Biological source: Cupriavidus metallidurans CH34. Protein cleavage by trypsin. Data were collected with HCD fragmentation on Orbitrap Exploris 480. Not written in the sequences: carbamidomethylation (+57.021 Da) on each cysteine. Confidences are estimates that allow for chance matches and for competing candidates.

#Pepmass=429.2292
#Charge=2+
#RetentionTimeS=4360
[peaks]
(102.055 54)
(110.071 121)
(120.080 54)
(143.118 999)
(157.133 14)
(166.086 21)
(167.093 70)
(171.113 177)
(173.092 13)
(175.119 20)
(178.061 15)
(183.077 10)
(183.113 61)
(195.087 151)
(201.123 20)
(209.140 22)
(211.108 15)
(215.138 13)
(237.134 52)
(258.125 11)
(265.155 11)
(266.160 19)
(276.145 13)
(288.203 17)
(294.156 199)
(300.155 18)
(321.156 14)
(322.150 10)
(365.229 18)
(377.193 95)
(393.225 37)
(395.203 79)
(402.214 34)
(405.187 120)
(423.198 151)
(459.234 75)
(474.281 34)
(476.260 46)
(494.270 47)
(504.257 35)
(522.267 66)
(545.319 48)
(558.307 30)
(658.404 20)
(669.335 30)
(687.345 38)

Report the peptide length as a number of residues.
The peptide has 8 residues.

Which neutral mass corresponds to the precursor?
856.444 Da, which is the difference m/z − 1.00728 multiplied by 2.

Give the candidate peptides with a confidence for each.
GIEVGHVF - 0.99

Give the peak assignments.
imm(E) 102.06
imm(H) 110.07
imm(F) 120.08
a2 143.12
y1 166.09
int(GH-28) 167.09
b2 171.11
int(GH) 195.09
int(HV-28) 209.14
int(HV) 237.13
y2 265.16
int(VGH) 294.16
b3 300.16
int(VGHV) 393.23
y3 402.21
int(EVGH) 423.20
y4 459.23
y5 558.31
y6-18 669.34
y6 687.35

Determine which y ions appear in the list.
y1, y2, y3, y4, y5 and y6.

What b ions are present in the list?
b2 and b3.

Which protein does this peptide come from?
Proline--tRNA ligase (proS, Q1LIQ4), residues 409 to 416.